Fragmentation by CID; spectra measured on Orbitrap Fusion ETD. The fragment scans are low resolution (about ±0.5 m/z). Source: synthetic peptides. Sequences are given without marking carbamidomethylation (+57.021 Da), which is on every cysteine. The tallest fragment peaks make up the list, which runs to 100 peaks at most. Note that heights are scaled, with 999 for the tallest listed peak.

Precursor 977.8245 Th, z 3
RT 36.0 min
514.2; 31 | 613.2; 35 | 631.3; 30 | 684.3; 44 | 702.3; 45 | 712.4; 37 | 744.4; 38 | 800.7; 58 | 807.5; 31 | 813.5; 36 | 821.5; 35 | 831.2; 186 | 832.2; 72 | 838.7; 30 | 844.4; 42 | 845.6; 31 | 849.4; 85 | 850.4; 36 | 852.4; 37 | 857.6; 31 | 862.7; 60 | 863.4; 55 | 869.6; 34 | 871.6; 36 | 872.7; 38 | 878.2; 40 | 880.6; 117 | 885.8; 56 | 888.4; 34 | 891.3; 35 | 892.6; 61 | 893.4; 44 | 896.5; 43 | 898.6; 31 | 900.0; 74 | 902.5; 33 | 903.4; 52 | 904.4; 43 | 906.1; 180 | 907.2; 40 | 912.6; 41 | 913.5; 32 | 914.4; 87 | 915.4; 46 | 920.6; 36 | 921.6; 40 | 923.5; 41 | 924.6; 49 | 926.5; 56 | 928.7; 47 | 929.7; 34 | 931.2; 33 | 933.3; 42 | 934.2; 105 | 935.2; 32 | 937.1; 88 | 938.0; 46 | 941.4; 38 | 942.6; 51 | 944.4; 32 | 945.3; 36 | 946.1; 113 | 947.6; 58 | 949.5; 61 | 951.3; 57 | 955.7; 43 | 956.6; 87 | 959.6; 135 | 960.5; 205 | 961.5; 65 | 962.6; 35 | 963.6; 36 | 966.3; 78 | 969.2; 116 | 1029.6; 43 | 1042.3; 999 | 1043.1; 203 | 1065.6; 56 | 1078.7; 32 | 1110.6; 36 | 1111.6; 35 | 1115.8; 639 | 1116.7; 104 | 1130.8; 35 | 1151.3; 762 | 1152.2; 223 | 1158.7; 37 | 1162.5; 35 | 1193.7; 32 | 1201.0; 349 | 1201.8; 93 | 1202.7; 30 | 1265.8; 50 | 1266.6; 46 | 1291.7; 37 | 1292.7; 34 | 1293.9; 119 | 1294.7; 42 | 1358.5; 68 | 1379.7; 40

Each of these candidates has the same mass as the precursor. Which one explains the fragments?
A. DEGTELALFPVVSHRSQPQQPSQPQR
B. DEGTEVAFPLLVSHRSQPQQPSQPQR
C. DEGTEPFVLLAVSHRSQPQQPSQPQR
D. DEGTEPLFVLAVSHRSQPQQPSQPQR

Final answer: B, DEGTEVAFPLLVSHRSQPQQPSQPQR. Counting the matched b and y ions gives 14 for A, 21 for B, 15 for C and 14 for D.

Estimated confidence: very strong
Ion assignments: 631.3 b_6; 712.4 y_6; 831.2 b_8-H2O or y_14++; 849.4 b_8; 850.4 b_8 isotope; 880.6 y_15++; 934.2 b_17++; 937.1 y_16++; 946.1 b_9; 1042.3 y_18++; 1115.8 y_19++; 1151.3 y_20++; 1201.0 y_21++; 1358.5 b_13